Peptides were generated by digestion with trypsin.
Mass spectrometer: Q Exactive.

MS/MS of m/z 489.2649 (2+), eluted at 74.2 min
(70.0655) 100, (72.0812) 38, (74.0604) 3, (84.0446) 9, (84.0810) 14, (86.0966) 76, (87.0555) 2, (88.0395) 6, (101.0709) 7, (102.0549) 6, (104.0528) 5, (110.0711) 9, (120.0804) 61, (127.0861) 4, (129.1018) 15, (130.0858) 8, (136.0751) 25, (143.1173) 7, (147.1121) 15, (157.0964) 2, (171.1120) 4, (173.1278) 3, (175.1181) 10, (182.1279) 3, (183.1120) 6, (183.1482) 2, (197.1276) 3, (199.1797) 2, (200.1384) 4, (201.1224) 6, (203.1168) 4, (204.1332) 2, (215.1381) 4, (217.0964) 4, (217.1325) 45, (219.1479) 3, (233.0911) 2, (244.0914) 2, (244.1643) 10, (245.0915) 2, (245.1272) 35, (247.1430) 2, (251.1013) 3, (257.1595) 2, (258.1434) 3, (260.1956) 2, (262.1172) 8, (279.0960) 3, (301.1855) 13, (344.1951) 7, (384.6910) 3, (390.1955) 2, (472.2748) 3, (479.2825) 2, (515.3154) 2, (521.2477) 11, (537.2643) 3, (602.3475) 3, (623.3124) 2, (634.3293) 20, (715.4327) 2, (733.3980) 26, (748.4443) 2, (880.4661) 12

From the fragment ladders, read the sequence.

Precursor m/z 489.2649, charge 2+, neutral mass 976.515 Da.

y series | from C-terminus | start H2O + H+ (19.018):
y1 175.1181: +156.1003 = R
y? 521.2477: +346.1296 = a gap (could be C(+57.02) + W, in either order)
y? 634.3293: +113.0816 = L/I
y? 733.3980: +99.0687 = V
y? 880.4661: +147.0681 = F
MH+ - last y ion: 97.06 = P

The b series is read from the N-terminus and starts from a proton (1.007):
b2 245.1272: +244.1199 = a gap (could be F + P, or L/I + M, in either order)
b3 344.1951: +99.0679 = V

What the steps support is PFVL(346.1296 Da)R; they leave the rest open. L stands for leucine or isoleucine, which have the same mass.

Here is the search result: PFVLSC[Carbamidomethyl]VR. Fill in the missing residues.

Gap 346.1296 -> SC[Carbamidomethyl]V (346.131)
Calculated mass 976.516 Da; observed 976.515 Da.

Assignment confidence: 98%
Marked peaks:
  175.1181 y(1)
  521.2477 y(4)
  634.3293 y(5)
  733.3980 y(6)
  880.4661 y(7)
  245.1272 b(2)
  344.1951 b(3)
  257.1595 y(2)-NH3
  217.1325 a(2)
  173.1278 internal LS-CO
  183.1120 internal LS-H2O
  201.1224 internal LS
  219.1479 internal FV-CO
  247.1430 internal FV
  70.0655 immonium P
  72.0812 immonium V
  86.0966 immonium L/I
  120.0804 immonium F